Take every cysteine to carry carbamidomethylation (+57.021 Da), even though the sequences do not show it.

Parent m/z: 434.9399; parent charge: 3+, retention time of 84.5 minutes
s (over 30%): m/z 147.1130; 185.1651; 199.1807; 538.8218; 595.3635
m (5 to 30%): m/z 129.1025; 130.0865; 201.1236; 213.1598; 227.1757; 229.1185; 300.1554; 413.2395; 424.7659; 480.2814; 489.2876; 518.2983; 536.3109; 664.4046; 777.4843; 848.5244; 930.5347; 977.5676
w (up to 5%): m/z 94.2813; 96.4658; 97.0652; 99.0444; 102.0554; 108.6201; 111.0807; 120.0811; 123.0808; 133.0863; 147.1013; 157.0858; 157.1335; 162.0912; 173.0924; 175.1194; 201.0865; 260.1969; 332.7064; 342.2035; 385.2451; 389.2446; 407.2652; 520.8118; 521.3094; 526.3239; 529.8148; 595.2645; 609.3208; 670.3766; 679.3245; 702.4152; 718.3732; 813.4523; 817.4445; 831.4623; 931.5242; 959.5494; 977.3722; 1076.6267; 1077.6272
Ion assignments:
147.1130 → y1 +K
260.1969 → y2 +I
407.2652 → y3 +F
536.3109 → y4 +E
664.4046 → y5 +K
332.7064 → y5²⁺
777.4843 → y6 +I
389.2446 → y6²⁺
848.5244 → y7 +A
424.7659 → y7²⁺
977.5676 → y8 +E
489.2876 → y8²⁺
1076.6267 → y9 +V
538.8218 → y9²⁺
595.3635 → y10²⁺ +I
227.1757 → b2 +II
526.3239 → b5 +VEA
129.1025 → y1-H2O
130.0865 → y1-NH3
518.2983 → y4-H2O
959.5494 → y8-H2O
480.2814 → y8-H2O²⁺
529.8148 → y9-H2O²⁺
199.1807 → a2
173.0924 → internal-EA-CO
185.1651 → internal-IV-CO
201.0865 → internal-EA
201.1236 → internal-VE-CO
213.1598 → internal-IV
229.1185 → internal-VE
300.1554 → internal-VEA
342.2035 → internal-IVE
413.2395 → internal-IVEA
102.0554 → imm. E
120.0811 → imm. F
1077.6272 → y9 13C
Sequence: IIVEAIKEFIK (confidence 0.99)
PTMs: none
Molecular formula: C63H107N13O16
Share of listed intensity explained: 91%
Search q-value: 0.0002
Neutral mass: 1301.798 Da
Residues the ladder does not order: none

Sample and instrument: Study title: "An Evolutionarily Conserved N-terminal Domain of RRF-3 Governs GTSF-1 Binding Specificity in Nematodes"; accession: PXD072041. The study's record names Caenorhabditis briggsae and Pristionchus pacificus. Recorded for this sample: material: whole animals (gravid adults); genotype: wild type; treatment: IgG control (rabbit IgG); time: adult; extract: immunoprecipitation. The digesting enzyme was trypsin. Acquired on Q Exactive Plus with HCD.